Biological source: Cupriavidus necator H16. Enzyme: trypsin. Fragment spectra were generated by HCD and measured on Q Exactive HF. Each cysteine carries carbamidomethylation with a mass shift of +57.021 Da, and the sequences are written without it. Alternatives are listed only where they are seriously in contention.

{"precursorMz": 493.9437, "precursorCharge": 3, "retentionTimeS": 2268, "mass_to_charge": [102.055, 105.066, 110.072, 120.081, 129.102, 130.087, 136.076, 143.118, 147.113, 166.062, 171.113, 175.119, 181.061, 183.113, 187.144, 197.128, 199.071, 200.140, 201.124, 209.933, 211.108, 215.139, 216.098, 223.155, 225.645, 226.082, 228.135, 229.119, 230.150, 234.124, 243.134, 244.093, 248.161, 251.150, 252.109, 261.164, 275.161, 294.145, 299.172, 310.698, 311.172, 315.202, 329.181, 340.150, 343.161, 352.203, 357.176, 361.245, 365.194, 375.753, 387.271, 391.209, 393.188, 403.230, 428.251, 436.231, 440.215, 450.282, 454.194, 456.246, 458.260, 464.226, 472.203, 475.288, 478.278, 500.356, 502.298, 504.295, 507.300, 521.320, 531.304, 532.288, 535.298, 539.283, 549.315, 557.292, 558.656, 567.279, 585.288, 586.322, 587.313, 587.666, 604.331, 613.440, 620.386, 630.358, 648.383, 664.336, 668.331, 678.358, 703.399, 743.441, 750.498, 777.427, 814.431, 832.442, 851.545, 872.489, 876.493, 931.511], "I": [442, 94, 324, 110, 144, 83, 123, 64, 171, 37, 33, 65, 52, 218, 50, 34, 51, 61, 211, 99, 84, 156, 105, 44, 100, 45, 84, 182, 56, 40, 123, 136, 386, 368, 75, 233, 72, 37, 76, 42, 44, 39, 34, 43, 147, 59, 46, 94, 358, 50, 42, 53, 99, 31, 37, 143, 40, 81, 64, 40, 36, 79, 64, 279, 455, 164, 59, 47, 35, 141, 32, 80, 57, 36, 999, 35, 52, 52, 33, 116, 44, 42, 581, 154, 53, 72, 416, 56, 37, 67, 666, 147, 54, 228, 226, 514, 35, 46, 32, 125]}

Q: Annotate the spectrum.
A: 147.113 (y1) | 248.161 (y2) | 361.245 (y3) | 475.288 (y4) | 604.331 (y5) | 703.399 (y6) | 352.203 (y6²⁺) | 832.442 (y7) | 931.511 (y8) | 456.246 (y12³⁺) | 251.150 (b2) | 365.194 (b3) | 478.278 (b4) | 549.315 (b5) | 275.161 (b5²⁺) | 648.383 (b6) | 777.427 (b7) | 876.493 (b8) | 129.102 (y1-H2O) | 130.087 (y1-NH3) | 230.150 (y2-H2O) | 458.260 (y4-NH3) | 586.322 (y5-H2O) | 814.431 (y7-H2O) | 531.304 (b5-H2O) | 532.288 (b5-NH3) | 223.155 (a2) | 450.282 (a4) | 521.320 (a5) | 620.386 (a6) | 143.118 (internal-AV-CO) | 171.113 (internal-AV) | 187.144 (internal-IT-CO) | 197.128 (internal-IT-H2O) | 200.140 (internal-NL-CO) | 201.124 (internal-VE-CO) | 211.108 (internal-VE-H2O) | 215.139 (internal-IT) | 216.098 (internal-EN-CO) | 226.082 (internal-EN-H2O) | 228.135 (internal-NL) | 229.119 (internal-VE) | 244.093 (internal-EN) | 252.109 (internal-HN) | 299.172 (internal-NLA) | 311.172 (internal-NIT-H2O) | 329.181 (internal-NIT) | 343.161 (internal-VEN) | 357.176 (internal-ENI) | 436.231 (internal-HNLA) | 472.203 (internal-EVEN) | 102.055 (imm E) | 110.072 (imm H)

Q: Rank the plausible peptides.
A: LHNLAVEVENITK [very strong]